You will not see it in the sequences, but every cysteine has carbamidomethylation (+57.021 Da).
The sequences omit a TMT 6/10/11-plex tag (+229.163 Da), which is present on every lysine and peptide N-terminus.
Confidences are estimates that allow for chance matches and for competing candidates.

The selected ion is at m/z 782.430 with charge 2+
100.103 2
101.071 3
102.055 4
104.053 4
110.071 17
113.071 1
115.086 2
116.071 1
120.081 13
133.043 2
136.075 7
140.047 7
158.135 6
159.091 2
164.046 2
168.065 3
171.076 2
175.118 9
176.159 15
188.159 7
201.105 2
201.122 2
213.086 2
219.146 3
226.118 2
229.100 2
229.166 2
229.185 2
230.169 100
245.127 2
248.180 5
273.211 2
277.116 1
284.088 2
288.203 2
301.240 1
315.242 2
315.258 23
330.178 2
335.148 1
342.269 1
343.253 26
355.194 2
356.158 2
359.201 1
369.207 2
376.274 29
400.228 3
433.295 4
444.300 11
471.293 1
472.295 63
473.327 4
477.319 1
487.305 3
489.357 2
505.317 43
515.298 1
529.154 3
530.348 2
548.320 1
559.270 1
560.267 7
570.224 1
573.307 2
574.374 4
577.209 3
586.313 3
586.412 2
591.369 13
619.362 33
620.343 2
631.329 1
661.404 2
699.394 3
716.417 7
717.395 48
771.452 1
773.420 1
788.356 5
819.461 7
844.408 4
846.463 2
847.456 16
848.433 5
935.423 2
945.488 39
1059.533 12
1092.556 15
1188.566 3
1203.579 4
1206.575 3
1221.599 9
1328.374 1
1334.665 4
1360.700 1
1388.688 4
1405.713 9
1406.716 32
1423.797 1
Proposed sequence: IEFPMPDEK
Estimated probability: 99%
Mods: only the fixed ones | Elemental formula: C66[13C]8H116N12[15N]2O20S | Theoretical neutral mass: 1562.8420 Da | Matched intensity: 69% | Bond coverage: 8 of 8 | Stretches of unproven order: none
Ions assigned:
230.169 cleaved tag
472.295 b2
717.395 y4
505.317 y2
945.488 y6
619.362 b3
376.274 y1
343.253 b1
315.258 a1
847.456 b5
1092.556 y7
591.369 a3
120.081 imm(F)
1059.533 b7
444.300 a2
1221.599 y8
716.417 b4
819.461 a5
848.433 y5
1203.579 y8-H2O
102.055 imm(E)
104.053 imm(M)
1188.566 b8
487.305 y2-H2O
229.100 int PM
620.343 y3
201.105 int PM-CO
245.127 int FP
213.086 int PD
277.116 int EF
570.224 int PMPDE
773.420 p-H2O^2
359.201 y4^2

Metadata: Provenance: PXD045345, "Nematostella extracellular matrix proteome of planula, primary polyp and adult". The sample material stems from Nematostella vectensis. Sample details: material: decellularized mesoglea (extracellular matrix). Protein cleavage by trypsin. Recorded on Q Exactive.